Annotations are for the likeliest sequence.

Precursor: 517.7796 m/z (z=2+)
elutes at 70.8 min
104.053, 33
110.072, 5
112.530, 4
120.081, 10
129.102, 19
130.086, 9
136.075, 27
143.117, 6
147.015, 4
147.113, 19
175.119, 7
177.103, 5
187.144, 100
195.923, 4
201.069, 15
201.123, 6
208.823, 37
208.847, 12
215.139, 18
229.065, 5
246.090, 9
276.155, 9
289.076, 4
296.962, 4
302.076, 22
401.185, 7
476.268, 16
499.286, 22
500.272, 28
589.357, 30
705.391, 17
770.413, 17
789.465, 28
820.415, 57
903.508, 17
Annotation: y(1) +K 147.113; y(2) +E 276.155; y(4) +SL 476.268; y(5) +I 589.357; y(7) +SL 789.465; y(8) +N 903.508; b(2) +MN 246.090; y(1)-H2O 129.102; y(1)-NH3 130.086; b(2)-NH3 229.065; Imm-M 104.053
Candidate: MNSLISLEK [near certain]
Modified residues: none
Calculated mass: 1033.5478 Da
Precursor error: -3.0 ppm
Intensity explained: 31%
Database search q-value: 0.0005
Taxon: Liquorilactobacillus nagelii
Measured neutral mass: 1033.545 Da

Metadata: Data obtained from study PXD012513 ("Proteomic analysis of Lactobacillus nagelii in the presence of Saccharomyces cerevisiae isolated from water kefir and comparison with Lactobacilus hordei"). Sample details: organism: Liquorilactobacillus hordei; strain: TMW 1.1822; material: whole culture cells; treatment: none (single culture); time: 10 hour; medium: water kefir medium. Digestion: trypsin. The instrument was Q Exactive HF, and the fragmentation method was HCD.